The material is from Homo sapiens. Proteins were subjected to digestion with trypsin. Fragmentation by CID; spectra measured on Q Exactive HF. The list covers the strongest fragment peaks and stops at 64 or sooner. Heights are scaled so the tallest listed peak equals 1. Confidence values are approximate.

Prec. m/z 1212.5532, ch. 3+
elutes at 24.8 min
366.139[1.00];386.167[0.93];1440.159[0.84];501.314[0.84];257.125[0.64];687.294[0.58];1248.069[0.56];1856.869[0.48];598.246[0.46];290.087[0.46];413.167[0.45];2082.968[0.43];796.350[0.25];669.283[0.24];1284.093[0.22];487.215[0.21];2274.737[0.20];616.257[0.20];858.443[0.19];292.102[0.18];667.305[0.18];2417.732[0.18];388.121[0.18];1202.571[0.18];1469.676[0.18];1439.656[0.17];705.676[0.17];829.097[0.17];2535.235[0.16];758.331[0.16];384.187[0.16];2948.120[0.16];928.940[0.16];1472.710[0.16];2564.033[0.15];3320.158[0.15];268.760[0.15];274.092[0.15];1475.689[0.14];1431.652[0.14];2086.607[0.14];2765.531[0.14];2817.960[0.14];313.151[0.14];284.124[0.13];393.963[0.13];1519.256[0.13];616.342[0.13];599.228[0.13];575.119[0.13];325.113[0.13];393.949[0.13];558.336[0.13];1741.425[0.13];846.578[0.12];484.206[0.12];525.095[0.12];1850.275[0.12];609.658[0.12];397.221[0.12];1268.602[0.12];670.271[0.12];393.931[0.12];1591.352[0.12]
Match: [+57.0215]-AQETEAAPSQAPADEPEPESAAAQSQENQDTRPK
Probability: 0.40
What each peak is: 257.125 b2 | 284.124 int. PAD | 313.151 int. PSQ | 384.187 int. APSQ | 386.167 b3 | 413.167 int. PADE | 487.215 b4 | 501.314 y4 | 598.246 b5-H2O | 599.228 b5-NH3 | 616.257 b5 | 616.342 y5 | 669.283 b6-H2O | 670.271 b6-NH3 | 687.294 b6 | 758.331 b7 | 858.443 y7 | 928.940 y17++ | 1202.571 y10 | 1248.069 y23++ | 1439.656 y27++ | 1472.710 y13 | 1856.869 y17 | 2082.968 y19